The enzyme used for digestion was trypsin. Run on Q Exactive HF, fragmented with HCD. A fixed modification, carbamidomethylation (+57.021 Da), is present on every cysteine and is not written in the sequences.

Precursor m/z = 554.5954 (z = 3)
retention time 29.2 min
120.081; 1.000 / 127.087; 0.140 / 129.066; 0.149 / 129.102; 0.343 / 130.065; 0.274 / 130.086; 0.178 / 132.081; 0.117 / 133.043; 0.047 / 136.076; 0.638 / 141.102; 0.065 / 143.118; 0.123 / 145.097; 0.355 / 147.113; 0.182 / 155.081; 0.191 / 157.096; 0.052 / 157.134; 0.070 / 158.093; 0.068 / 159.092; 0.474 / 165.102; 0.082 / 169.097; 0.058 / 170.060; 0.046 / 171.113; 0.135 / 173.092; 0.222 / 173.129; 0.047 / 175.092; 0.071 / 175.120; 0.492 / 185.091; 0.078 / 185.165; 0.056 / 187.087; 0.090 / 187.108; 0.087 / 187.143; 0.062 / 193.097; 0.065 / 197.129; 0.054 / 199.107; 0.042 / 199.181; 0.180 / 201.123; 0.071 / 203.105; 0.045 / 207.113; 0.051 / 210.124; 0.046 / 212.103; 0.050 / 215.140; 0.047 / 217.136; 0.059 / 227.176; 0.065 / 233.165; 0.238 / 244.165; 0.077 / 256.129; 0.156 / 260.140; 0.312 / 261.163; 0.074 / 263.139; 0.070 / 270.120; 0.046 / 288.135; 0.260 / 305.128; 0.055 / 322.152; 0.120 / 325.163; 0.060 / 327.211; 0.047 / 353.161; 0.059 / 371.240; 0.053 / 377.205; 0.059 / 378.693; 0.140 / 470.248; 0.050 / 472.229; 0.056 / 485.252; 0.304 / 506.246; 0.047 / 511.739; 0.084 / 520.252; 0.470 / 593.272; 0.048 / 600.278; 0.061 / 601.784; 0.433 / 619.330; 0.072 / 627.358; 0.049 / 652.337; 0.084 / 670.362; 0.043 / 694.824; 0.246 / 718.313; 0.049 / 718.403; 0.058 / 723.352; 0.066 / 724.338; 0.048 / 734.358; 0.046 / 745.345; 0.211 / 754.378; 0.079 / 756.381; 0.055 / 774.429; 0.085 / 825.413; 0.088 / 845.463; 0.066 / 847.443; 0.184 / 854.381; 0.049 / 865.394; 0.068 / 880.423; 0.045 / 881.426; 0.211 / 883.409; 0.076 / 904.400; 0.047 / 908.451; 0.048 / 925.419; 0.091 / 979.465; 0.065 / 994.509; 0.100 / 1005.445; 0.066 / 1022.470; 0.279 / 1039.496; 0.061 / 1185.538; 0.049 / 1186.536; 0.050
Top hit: ATTWYPADRDYFR
Assignment confidence: 99%
PTMs: none | Formula: C77H104N20O22 | Mass error: +0.6 ppm | Share of listed intensity explained: 55%
Interpreted peaks: 120.081 = Imm-F, 136.076 = Imm-Y, 141.102 = internal PA-CO, 145.097 = a_2, 155.081 = b_2-H2O, 158.093 = y_1-NH3, 159.092 = Imm-W, 169.097 = internal PA, 173.092 = b_2, 175.120 = y_1, 185.091 = internal TT-H2O, 203.105 = internal TT, 256.129 = b_3-H2O, 260.140 = internal TW-CO, 288.135 = internal TW, 378.693 = y_5++, 485.252 = y_3, 511.739 = y_8-NH3++, 520.252 = y_8++, 593.272 = y_9-NH3++, 600.278 = y_4, 601.784 = y_9++, 694.824 = y_10++, 718.313 = internal PADRDY, 745.345 = y_11++, 756.381 = y_5, 854.381 = y_6-NH3, 925.419 = y_7-NH3, 1022.470 = y_8-NH3, 1039.496 = y_8, 1185.538 = y_9-NH3, 1186.536 = y_9-NH3 isotope